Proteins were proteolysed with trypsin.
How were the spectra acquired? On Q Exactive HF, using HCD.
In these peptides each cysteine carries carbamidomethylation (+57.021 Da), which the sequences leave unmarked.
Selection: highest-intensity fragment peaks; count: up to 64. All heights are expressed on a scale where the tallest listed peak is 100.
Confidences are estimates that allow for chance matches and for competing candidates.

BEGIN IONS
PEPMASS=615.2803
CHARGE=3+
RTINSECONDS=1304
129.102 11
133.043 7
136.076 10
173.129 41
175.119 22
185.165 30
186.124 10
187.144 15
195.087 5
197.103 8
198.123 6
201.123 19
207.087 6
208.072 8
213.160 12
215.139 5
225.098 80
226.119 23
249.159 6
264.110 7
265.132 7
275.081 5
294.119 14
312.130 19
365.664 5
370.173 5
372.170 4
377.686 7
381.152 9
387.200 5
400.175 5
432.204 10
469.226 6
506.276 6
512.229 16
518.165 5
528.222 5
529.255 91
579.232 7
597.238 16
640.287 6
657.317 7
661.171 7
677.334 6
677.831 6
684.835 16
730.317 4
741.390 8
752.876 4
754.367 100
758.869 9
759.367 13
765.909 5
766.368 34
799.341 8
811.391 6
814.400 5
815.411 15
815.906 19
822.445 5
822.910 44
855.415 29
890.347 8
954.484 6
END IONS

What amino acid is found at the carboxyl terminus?
Arginine, written R.

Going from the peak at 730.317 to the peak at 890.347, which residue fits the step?
The separation is 160.030, consistent with cysteine (C) with carbamidomethylation at residue mass 160.031.

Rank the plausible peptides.
1. VIQDCNCVTPQPPCR	0.99

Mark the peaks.
mz,ion
754.367,y6
529.255,y4
185.165,a2
855.415,y7
175.119,y1
512.229,y4-NH3
213.160,b2
432.204,y3
890.347,b7
265.132,y4++
657.317,y5
377.686,y6++
133.043,immonium C(cam)
469.226,y8-NH3++
640.287,y5-NH3
954.484,y8
518.165,internal-QDCN
730.317,b6

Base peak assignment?
At m/z 754.367: y6, corresponding to the last 6 residues (PQPPCR), charge 1+.

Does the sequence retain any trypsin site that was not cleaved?
The peptide contains none.

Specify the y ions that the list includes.
y1, y3, y4, y5, y6, y7 and y8.